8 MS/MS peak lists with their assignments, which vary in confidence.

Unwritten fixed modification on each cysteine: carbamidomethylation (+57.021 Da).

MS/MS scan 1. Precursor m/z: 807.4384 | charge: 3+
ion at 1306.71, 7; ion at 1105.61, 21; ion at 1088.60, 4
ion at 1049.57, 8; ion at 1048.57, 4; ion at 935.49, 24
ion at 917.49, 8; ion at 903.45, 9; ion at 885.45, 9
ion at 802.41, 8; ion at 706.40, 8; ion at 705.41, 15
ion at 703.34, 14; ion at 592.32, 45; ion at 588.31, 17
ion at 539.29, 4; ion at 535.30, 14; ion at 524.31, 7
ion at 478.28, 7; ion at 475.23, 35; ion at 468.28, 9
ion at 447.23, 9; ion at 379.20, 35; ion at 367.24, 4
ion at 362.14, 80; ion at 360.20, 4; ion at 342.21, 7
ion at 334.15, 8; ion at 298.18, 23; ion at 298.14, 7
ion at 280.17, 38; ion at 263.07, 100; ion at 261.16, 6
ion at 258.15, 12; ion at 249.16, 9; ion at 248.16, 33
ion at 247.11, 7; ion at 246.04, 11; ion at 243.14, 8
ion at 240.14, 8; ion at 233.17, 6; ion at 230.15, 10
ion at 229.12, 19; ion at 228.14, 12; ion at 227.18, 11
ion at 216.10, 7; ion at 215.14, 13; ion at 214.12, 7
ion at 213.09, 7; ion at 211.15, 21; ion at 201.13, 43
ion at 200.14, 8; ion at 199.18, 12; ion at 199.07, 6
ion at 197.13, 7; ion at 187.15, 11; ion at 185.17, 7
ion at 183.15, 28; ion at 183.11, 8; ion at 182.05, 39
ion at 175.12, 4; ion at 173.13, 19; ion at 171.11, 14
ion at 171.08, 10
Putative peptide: DM[Oxidation]VLLDVTPLSLGIETLGGVMTK at M+2
Conf.: 99%
Calculated mass: 2417.2797 Da | Matched intensity: 86% | Measured neutral mass: 2419.293 Da (M+2 peak)
Assignments:
| m/z | ion |
|---|---|
| 248.16 | y2 |
| 379.20 | y3 |
| 478.28 | y4 |
| 535.30 | y5 |
| 592.32 | y6 |
| 935.49 | y9 |
| 1048.57 | y10 |
| 1105.61 | y11 |
| 263.07 | b2 |
| 362.14 | b3 |
| 475.23 | b4 |
| 588.31 | b5 |
| 703.34 | b6 |
| 802.41 | b7 |
| 903.45 | b8 |
| 230.15 | y2-18 |
| 917.49 | y9-18 |
| 199.07 | b2-64 |
| 298.14 | b3-64 |
| 524.31 | b5-64 |
| 885.45 | b8-18 |
| 334.15 | a3 |
| 447.23 | a4 |
| 171.11 | int LG |
| 173.13 | int VT-28 |
| 183.11 | int VT-18 |
| 183.15 | int PL-28 |
| 187.15 | int TL-28 |
| 197.13 | int TL-18 |
| 199.18 | int LL-28 |
| 201.13 | int VT |
| 211.15 | int PL |
| 214.12 | int GGV |
| 215.14 | int TL |
| 227.18 | int LL |
| 228.14 | int LGG |
| 229.12 | int LD |
| 240.14 | int SLG-18 |
| 243.14 | int IE |
| 247.11 | int M[Oxidation]V |
| 258.15 | int SLG |
| 280.17 | int VTP-18 |
| 298.18 | int VTP |
| 342.21 | int LLD |
| 360.20 | int M[Oxidation]VL |
| 468.28 | int PLSLG |
| 249.16 | y2 M+1 |
| 1049.57 | y10 M+1 |

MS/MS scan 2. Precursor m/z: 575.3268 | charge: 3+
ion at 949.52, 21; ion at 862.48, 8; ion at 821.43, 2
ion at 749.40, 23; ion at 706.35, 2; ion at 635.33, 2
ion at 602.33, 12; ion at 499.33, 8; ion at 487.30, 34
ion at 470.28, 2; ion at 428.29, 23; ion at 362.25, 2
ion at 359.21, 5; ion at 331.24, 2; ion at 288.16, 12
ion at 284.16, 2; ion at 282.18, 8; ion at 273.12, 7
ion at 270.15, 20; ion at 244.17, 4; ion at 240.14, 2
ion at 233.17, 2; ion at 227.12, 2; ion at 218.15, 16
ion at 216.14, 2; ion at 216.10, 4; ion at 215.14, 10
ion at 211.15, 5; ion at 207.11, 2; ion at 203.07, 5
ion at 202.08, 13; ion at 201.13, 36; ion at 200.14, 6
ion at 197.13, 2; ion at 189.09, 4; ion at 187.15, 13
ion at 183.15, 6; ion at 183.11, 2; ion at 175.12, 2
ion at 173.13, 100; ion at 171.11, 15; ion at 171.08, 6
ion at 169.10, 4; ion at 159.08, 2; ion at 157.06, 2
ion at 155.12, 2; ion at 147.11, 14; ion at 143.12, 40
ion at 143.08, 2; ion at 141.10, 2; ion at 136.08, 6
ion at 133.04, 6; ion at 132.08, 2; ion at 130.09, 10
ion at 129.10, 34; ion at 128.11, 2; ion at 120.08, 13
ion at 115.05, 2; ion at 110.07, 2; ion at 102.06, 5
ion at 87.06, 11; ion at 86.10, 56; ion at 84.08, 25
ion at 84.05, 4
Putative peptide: no confident match
Measured neutral mass: 1722.959 Da

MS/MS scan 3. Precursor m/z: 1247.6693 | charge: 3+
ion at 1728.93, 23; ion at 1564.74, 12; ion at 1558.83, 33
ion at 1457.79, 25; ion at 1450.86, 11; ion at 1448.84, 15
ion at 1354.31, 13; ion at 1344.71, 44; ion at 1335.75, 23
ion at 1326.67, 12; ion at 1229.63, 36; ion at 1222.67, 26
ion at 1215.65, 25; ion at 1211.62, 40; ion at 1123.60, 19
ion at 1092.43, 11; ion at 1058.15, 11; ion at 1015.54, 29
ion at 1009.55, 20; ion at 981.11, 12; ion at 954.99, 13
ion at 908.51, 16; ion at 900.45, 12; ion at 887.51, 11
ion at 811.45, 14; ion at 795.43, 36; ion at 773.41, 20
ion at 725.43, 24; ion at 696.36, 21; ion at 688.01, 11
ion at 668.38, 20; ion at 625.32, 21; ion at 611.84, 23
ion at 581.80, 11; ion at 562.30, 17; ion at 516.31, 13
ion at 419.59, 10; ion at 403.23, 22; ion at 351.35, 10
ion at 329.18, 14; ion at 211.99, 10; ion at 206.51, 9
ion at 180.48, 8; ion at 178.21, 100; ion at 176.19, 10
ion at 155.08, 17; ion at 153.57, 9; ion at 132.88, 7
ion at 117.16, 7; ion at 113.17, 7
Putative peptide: no peptide assigned
Measured neutral mass: 3739.986 Da

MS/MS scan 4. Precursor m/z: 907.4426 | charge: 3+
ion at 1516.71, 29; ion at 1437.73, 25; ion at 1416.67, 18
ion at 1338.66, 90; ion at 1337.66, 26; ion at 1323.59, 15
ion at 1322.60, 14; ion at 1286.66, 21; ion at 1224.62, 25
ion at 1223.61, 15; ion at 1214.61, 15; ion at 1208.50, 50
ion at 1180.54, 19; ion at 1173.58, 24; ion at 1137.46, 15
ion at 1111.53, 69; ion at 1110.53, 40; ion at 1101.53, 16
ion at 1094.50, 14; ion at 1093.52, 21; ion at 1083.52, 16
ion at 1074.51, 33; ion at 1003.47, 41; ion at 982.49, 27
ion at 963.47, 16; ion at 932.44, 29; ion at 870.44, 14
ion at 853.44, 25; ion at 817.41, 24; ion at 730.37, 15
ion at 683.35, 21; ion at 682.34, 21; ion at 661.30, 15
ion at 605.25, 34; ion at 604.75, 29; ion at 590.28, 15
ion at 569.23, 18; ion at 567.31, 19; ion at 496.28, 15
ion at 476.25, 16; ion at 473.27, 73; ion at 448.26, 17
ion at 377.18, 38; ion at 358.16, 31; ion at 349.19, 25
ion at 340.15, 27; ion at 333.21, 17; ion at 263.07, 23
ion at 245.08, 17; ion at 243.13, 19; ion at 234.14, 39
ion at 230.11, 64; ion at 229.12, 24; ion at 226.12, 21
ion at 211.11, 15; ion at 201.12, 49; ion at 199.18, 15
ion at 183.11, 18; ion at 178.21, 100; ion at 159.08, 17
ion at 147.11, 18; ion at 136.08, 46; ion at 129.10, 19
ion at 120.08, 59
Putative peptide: N[Deamidated]M[Oxidation]ITGAAQM[Oxidation]DAAILLVAADSGAEPQTK
Conf.: 98%
Calculated mass: 2719.3044 Da | Matched intensity: 28% | Measured neutral mass: 2719.306 Da
Assignments:
| m/z | ion |
|---|---|
| 147.11 | y1 |
| 473.27 | y4 |
| 730.37 | y7 |
| 817.41 | y8 |
| 932.44 | y9 |
| 1003.47 | y10 |
| 1074.51 | y11 |
| 1173.58 | y12 |
| 1286.66 | y13 |
| 263.07 | b2 |
| 605.25 | b6 |
| 1137.46 | b11 |
| 1208.50 | b12 |
| 129.10 | y1-18 |
| 1416.67 | b14-18 |
| 230.11 | int TGA |

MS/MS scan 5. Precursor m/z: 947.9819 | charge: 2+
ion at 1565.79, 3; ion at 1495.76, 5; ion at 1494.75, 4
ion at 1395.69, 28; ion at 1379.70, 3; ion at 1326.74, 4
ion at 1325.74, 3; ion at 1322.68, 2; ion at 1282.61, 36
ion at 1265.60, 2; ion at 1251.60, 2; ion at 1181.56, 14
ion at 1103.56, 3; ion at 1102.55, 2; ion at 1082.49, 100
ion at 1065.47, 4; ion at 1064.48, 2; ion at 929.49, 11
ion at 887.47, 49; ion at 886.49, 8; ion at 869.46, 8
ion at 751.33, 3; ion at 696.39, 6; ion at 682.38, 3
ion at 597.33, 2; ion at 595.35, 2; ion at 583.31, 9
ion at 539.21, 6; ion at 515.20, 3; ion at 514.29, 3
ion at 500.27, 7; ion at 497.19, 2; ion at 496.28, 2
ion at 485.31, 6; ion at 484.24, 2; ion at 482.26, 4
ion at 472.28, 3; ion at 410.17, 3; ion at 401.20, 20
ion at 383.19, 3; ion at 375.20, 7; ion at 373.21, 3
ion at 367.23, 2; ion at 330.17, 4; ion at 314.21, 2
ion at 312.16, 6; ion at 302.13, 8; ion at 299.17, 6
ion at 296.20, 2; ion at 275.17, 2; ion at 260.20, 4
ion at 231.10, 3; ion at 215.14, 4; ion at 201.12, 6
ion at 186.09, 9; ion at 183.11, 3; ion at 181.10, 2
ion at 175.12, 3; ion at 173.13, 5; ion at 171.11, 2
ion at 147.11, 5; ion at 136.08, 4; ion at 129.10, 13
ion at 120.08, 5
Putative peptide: VTEAVITVPAYFNDAQ[Deamidated]R
Conf.: 90%
Also possible: VTEAVITVPAYFN[Deamidated]DAQR (prob. 5%)
The site of the modification is ambiguous.
Calculated mass: 1893.9472 Da | Matched intensity: 63% | Measured neutral mass: 1893.949 Da
Assignments, taking the likeliest candidate:
| m/z | ion |
|---|---|
| 175.12 | y1 |
| 375.20 | y3 |
| 751.33 | y6 |
| 1082.49 | y9 |
| 1181.56 | y10 |
| 1282.61 | y11 |
| 1395.69 | y12 |
| 1494.75 | y13 |
| 1565.79 | y14 |
| 201.12 | b2 |
| 330.17 | b3 |
| 401.20 | b4 |
| 500.27 | b5 |
| 1064.48 | y9-18 |
| 1065.47 | y9-17 |
| 183.11 | b2-18 |
| 312.16 | b3-18 |
| 383.19 | b4-18 |
| 482.26 | b5-18 |
| 595.35 | b6-18 |
| 696.39 | b7-18 |
| 173.13 | a2 |
| 373.21 | a4 |
| 472.28 | a5 |
| 171.11 | int AV |
| 215.14 | int IT |
| 231.10 | int TE |
| 296.20 | int VIT-18 |
| 302.13 | int TEA |
| 314.21 | int VIT |
| 120.08 | F immonium |
| 136.08 | Y immonium |
| 1495.76 | y13 M+1 |

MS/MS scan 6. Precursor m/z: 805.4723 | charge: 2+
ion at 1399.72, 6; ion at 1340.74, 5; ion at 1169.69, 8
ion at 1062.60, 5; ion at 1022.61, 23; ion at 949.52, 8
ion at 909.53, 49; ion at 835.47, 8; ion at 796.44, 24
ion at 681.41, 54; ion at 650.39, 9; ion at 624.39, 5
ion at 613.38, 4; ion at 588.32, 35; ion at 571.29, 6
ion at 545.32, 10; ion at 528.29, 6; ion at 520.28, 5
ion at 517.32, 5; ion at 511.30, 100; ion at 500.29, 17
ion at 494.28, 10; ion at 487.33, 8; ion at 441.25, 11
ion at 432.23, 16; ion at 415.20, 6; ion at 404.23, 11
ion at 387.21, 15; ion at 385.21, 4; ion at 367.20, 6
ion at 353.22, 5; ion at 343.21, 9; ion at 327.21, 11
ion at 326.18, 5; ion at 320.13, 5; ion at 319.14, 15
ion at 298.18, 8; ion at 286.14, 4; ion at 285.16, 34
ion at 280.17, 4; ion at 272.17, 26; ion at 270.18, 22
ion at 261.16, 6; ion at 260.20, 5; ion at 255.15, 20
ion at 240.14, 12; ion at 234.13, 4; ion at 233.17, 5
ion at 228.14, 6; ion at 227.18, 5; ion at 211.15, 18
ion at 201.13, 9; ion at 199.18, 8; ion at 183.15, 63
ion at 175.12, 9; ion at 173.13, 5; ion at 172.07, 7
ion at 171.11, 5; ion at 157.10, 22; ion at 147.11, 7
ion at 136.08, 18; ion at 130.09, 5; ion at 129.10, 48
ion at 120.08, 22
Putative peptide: [Acetyl]-ILGN[Deamidated]FILDGIPAAPR
Conf.: 50%
Also possible: [Acetyl]-ILGNFILDGIPAAPR at M+1 (prob. 40%)
The 1 Da shift has two readings: isotope or deamidation.
Measured neutral mass: 1608.930 Da
Assignments, taking the likeliest candidate:
| m/z | ion |
|---|---|
| 175.12 | y1 |
| 272.17 | y2 |
| 343.21 | y3 |
| 511.30 | y5 |
| 624.39 | y6 |
| 681.41 | y7 |
| 796.44 | y8 |
| 909.53 | y9 |
| 1022.61 | y10 |
| 1169.69 | y11 |
| 255.15 | y2-17 |
| 326.18 | y3-17 |
| 494.28 | y5-17 |
| 171.11 | int LG |
| 183.15 | int IP-28 |
| 199.18 | int IL-28 |
| 211.15 | int IP |
| 227.18 | int IL |
| 233.17 | int FI-28 |
| 240.14 | int PAA |
| 261.16 | int FI |
| 286.14 | int LGN[Deamidated] |
| 320.13 | int GN[Deamidated]F |
| 353.22 | int IPAA |
| 120.08 | F immonium |

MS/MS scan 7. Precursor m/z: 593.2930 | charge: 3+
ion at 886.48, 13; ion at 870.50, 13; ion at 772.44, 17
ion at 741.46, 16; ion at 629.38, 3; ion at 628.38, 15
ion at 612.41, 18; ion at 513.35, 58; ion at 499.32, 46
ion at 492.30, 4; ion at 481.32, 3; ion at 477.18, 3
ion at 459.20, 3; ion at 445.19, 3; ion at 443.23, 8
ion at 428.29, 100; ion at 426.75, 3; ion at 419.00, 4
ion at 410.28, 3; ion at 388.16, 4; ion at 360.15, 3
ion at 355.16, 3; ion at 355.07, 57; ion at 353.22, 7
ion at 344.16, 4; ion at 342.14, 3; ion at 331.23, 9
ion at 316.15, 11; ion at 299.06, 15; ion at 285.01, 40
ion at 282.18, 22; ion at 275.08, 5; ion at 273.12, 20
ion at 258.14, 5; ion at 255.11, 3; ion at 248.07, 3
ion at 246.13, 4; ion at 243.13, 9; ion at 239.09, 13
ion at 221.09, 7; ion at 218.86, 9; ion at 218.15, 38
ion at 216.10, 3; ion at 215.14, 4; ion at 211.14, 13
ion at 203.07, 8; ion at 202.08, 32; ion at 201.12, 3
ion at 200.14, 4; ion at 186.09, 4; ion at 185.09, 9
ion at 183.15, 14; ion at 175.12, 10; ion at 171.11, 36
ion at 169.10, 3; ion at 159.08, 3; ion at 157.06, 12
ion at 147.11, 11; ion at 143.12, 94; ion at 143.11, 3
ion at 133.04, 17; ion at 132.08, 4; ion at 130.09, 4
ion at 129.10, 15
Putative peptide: AVSNASCTTNCLAPLAK
Conf.: 99%
Calculated mass: 1776.8499 Da | Matched intensity: 63% | Measured neutral mass: 1776.857 Da
Assignments:
| m/z | ion |
|---|---|
| 147.11 | y1 |
| 218.15 | y2 |
| 331.23 | y3 |
| 428.29 | y4 |
| 499.32 | y5 |
| 612.41 | y6 |
| 772.44 | y7 |
| 886.48 | y8 |
| 171.11 | b2 |
| 258.14 | b3 |
| 443.23 | b5 |
| 129.10 | y1-18 |
| 130.09 | y1-17 |
| 200.14 | y2-18 |
| 201.12 | y2-17 |
| 410.28 | y4-18 |
| 355.16 | b4-17 |
| 143.12 | a2 |
| 159.08 | int AS |
| 169.10 | int AP |
| 183.15 | int PL-28 |
| 186.09 | int NA |
| 202.08 | int SN |
| 211.14 | int PL |
| 216.10 | int TN |
| 248.07 | int SC |
| 255.11 | int SNA-18 |
| 273.12 | int SNA |
| 275.08 | int NC |
| 282.18 | int LAP |
| 353.22 | int APLA |
| 360.15 | int SNAS |
| 388.16 | int NCL |
| 459.20 | int NCLA |
| 477.18 | int CTTN |
| 133.04 | C(cam) immonium |

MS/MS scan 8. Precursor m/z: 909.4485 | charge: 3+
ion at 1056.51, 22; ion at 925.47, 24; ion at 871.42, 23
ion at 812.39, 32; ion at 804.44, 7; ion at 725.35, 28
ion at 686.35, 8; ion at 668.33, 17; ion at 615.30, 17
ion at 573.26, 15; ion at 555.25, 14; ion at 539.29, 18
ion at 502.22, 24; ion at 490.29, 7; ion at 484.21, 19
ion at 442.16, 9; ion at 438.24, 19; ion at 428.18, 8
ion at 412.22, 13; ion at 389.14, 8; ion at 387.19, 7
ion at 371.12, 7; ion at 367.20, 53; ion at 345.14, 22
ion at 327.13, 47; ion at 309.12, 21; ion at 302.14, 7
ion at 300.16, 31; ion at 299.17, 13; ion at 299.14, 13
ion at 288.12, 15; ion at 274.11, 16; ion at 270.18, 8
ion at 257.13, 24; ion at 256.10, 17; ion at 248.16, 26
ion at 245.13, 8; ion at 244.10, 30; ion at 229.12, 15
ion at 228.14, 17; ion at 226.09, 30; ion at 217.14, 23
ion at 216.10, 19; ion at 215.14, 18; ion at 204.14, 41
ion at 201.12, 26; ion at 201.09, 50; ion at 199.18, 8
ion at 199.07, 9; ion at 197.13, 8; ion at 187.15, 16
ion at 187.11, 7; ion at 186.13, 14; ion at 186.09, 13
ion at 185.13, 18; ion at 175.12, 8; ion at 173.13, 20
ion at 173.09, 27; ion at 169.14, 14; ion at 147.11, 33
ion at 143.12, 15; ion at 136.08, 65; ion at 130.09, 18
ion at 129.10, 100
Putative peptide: not identified
Measured neutral mass: 2725.324 Da

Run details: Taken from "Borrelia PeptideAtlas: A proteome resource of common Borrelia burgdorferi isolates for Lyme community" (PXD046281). Species: Borreliella burgdorferi. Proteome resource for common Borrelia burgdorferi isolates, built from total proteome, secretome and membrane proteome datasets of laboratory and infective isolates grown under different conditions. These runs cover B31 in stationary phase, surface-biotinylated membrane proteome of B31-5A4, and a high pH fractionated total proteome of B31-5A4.